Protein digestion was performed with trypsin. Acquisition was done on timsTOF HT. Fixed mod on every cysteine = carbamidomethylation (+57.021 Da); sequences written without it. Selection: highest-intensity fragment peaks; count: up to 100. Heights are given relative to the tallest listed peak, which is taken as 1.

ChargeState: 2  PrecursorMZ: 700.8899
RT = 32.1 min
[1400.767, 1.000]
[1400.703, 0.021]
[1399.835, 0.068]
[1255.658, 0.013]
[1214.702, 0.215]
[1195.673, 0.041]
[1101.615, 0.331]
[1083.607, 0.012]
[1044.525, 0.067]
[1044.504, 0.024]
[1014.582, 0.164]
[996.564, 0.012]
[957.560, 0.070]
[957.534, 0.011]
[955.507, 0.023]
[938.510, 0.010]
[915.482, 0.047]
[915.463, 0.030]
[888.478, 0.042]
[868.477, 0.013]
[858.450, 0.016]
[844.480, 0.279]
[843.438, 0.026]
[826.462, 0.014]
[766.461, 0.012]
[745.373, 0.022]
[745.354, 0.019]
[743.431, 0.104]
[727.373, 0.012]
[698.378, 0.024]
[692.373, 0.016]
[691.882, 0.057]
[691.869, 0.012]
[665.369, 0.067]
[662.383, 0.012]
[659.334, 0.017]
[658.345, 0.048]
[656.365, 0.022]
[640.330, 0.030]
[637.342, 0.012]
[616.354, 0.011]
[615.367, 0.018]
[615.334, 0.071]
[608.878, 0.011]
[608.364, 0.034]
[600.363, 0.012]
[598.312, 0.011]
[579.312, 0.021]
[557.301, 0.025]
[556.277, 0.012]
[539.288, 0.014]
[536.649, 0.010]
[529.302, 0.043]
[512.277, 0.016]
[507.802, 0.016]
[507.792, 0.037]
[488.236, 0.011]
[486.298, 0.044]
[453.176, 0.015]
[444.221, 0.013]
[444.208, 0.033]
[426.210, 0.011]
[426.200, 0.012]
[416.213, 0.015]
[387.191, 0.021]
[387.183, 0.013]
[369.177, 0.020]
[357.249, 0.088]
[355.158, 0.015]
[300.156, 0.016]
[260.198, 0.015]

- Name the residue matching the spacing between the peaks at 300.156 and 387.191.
  A gap of 87.035 fits serine (S), residue mass 87.032.

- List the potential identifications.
  ADLSGITKEQ[+0.9840]PLK
P(correct): 0.99

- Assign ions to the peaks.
  y2 (260.198), y3 (357.249), y4 (486.298), y5 (615.334), y6 (743.431), y7 (844.480), y8 (957.560), y9 (1014.582), y9++ (507.792), y10 (1101.615), y11 (1214.702), y12++ (665.369), b3 (300.156), b4 (387.191), b5 (444.208), b6 (557.301), b7 (658.345), b9 (915.482), b10 (1044.525), y5-NH3 (598.312), y7-H2O (826.462), y9-H2O (996.564), y10-H2O (1083.607), y12-H2O++ (656.365), b4-H2O (369.177), b5-H2O (426.200), b6-H2O (539.288), b7-H2O (640.330), a5 (416.213), a6 (529.302), p-H2O++ (691.882), p-NH3++ (692.373), p (1400.767), internal-TKEQ[+0.9840] (488.236)

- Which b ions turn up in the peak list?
  b3, b4, b5, b6, b7, b9 and b10.

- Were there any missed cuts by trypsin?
  Missed cleavage count: 1; located after K8.

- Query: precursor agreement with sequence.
  Error +6.7 ppm vs. calculated m/z 700.8852.